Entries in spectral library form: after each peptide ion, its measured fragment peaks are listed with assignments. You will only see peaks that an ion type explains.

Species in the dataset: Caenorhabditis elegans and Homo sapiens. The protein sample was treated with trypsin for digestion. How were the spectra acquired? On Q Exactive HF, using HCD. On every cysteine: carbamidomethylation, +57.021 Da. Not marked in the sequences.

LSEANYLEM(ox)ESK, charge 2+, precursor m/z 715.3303
  102.055 <60> imm(E)
  129.102 <70> y1-H2O
  130.086 <45> y1-NH3
  136.076 <52> imm(Y)
  147.113 <100> y1
  173.129 <54> a2
  183.113 <52> b2-H2O
  201.123 <50> b2
  234.145 <27> y2
  288.119 <21> int. SEA
  312.156 <37> b3-H2O
  446.222 <17> y4-CH4SO
  510.221 <19> y4
  575.268 <19> y5-CH4SO
  639.262 <39> y5
  688.348 <32> y6-CH4SO
  752.356 <45> y6
  851.409 <42> y7-CH4SO
  915.410 <20> y7
  1029.458 <27> y8
Posterior probability: 99%

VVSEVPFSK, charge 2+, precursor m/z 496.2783
  70.066 <64> imm(P)
  72.081 <100> imm(V)
  84.045 <7> imm(E-H2O)
  84.081 <12> imm(K-NH3)
  102.055 <7> imm(E)
  120.081 <22> imm(F)
  129.102 <22> y1-H2O
  130.086 <14> y1-NH3
  147.113 <26> y1
  171.149 <72> a2
  187.108 <4> int. VS
  197.128 <4> int. VP
  199.144 <18> b2
  216.135 <4> y2-H2O
  217.081 <11> int. SE
  217.135 <7> int. PF-CO
  234.145 <15> y2
  245.128 <4> int. PF
  316.151 <5> int. VSE
  332.160 <11> int. PFS
  381.212 <5> y3
  460.258 <3> y4-H2O
  478.266 <54> y4
  577.337 <7> y5
  793.407 <16> y7
Posterior probability: 99%

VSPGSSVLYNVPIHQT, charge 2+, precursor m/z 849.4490
  136.076 <61> imm(Y)
  159.113 <27> a2
  169.097 <38> b2-H2O
  187.108 <28> b2
  224.103 <15> int. SPG-H2O
  230.114 <17> y2-H2O
  242.114 <42> int. SPG
  329.147 <20> int. SPGS
  348.203 <18> int. PIH
  385.183 <58> y3
  410.203 <29> b5-H2O
  428.213 <21> b5
  476.264 <20> int. PIHQ
  497.239 <11> b6-H2O
  541.300 <16> int. PGSSVL
  595.322 <100> y5
  694.388 <12> y6
  756.394 <13> y14(2+)
  808.427 <11> y7
  971.497 <27> y8
  1084.578 <23> y9
Posterior probability: 99%

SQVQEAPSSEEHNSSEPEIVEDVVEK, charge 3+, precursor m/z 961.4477
  199.071 <10> b2-NH3
  215.139 <7> int. EI-CO
  216.098 <100> b2
  227.102 <9> int. EP
  228.135 <16> int. QV
  243.134 <8> int. EI
  258.109 <11> int. QE
  258.145 <13> y2-H2O
  276.157 <9> y2
  315.166 <28> b3
  329.146 <9> int. QEA
  357.177 <10> int. VQE
  375.224 <17> y3
  426.203 <32> b4-NH3
  443.224 <9> b4
  474.292 <11> y4
  572.264 <7> b5
  578.814 <6> y10(2+)
  683.323 <9> int. PEIVED
  718.357 <11> y6
  817.425 <10> y7
  930.516 <6> y8
  1028.469 <6> y18(2+)
  1111.513 <6> y20-H2O(2+)
  1120.512 <42> y20(2+)
  1147.520 <7> b21(2+)
  1156.022 <11> y21(2+)
  1220.554 <12> y22(2+)
  1275.564 <5> y23-H2O(2+)
  1276.072 <10> y23-NH3(2+)
  1573.777 <9> y14
Posterior probability: 99%

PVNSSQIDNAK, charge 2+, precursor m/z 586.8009
  84.045 <19> imm(Q-NH3)
  84.081 <23> imm(K-NH3)
  86.097 <45> imm(L/I)
  101.072 <16> imm(Q)
  129.102 <63> y1-H2O
  130.087 <20> y1-NH3
  147.113 <64> y1
  169.134 <100> a2
  197.129 <36> b2
  200.140 <8> y2-H2O
  201.124 <8> y2-NH3
  218.150 <6> y2
  311.172 <8> b3
  332.193 <11> y3
  447.221 <12> y4
  775.402 <6> y7
  862.427 <8> y8
  976.471 <22> y9
  1075.543 <8> y10
Posterior probability: 99%

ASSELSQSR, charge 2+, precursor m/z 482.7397
  84.045 <20> imm(E-H2O)
  86.097 <54> imm(L/I)
  101.072 <18> imm(Q)
  102.055 <34> imm(E)
  112.087 <9> imm(R-NH3)
  131.082 <43> a2
  141.066 <17> b2-H2O
  158.092 <14> y1-NH3
  159.076 <47> b2
  175.119 <54> y1
  228.098 <23> b3-H2O
  262.151 <15> y2
  357.141 <10> b4-H2O
  390.207 <20> y3
  477.242 <100> y4
  590.326 <91> y5
  719.372 <30> y6
  806.402 <41> y7
Posterior probability: 99%